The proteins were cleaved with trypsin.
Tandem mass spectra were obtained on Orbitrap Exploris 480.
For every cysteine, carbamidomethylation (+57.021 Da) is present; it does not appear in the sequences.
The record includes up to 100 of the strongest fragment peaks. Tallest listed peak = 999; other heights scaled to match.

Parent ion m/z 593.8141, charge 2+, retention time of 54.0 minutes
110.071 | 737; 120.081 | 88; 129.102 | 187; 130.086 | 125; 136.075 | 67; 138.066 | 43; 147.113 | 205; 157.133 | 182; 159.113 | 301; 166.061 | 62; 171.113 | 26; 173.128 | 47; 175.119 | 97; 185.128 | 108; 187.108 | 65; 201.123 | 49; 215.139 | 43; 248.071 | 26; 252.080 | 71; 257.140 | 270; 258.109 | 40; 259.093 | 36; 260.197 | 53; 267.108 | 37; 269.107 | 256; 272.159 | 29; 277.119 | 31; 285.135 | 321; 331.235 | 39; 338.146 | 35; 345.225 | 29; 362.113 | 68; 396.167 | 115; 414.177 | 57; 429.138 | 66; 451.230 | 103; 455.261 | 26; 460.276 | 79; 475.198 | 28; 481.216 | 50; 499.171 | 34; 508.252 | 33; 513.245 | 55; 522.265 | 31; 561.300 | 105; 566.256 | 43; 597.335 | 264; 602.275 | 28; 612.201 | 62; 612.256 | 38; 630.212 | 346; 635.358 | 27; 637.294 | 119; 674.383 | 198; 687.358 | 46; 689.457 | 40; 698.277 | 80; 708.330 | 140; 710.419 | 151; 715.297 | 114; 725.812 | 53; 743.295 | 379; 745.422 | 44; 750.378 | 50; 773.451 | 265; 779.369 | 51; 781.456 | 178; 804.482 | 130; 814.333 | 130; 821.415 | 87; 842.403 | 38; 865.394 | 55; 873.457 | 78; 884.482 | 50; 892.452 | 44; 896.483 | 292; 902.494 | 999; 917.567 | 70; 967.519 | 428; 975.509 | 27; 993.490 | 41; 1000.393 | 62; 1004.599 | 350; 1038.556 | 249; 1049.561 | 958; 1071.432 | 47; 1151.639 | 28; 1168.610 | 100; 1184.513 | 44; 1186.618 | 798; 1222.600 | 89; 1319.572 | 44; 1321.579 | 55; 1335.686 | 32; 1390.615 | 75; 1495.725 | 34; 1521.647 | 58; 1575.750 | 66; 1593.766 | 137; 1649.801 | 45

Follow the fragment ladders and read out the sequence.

The precursor appears at m/z 593.8141 with charge 2+; its neutral mass is 1185.614 Da.

y fragments, read from the C-terminus, starting with one water and one proton (19.018):
y1 175.119: +156.101 = R
y3 345.225: +170.106 = maybe A + V, or G + L/I; order not shown
y5 561.300: +216.075 = maybe D + T, or E + S; order not shown
y6 674.383: +113.083 = L/I
y7 773.451: +99.068 = V
y8 902.494: +129.043 = E
y9 1049.561: +147.067 = F
The whole peptide (MH+) lies 137.06 above the last y ion, matching H

b series, N-terminal end first, starting from the mass of a proton (1.007):
b2 285.135: +284.128 = maybe F + H; order not shown
b3 414.177: +129.042 = E
b4 513.245: +99.068 = V
b? 842.403: +329.158 = a gap of unknown composition
How far from the last b ion to MH+ minus water? 326.21 = a gap of unknown composition

That gives HFEVL<gap 216.075><gap 170.106>R; these steps do not settle the rest. I and L are not distinguished.

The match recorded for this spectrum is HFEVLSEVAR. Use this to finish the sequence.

216.075 = SE (calculated 216.075)
170.106 = VA (calculated 170.106)
The whole peptide comes to 1185.614 Da, against 1185.614 measured.

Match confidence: high, 99%
Matched peaks:
110.071	immonium H
120.081	immonium F
175.119	y1
257.140	a2
285.135	b2
345.225	y3
396.167	b3-H2O
414.177	b3
513.245	b4
561.300	y5
674.383	y6
773.451	y7
842.403	b7
884.482	y8-H2O
902.494	y8
1049.561	y9
1186.618	parent
Probably co-isolated: MHCSNLAADALHEAIK (3+, m/z 594.29): y1 147.113, y2 260.197, b2 269.107, y3 331.235, b3 429.138, y4 460.276, y5 597.335, b5 630.212, y6 710.419, b6 743.295, y7 781.456, b7 814.333, y8 896.483, y9 967.519, b9 1000.393, y10 1038.556, b10 1071.432, y11 1151.639, b11 1184.513, b12 1321.579, b14 1521.647, y15 1649.801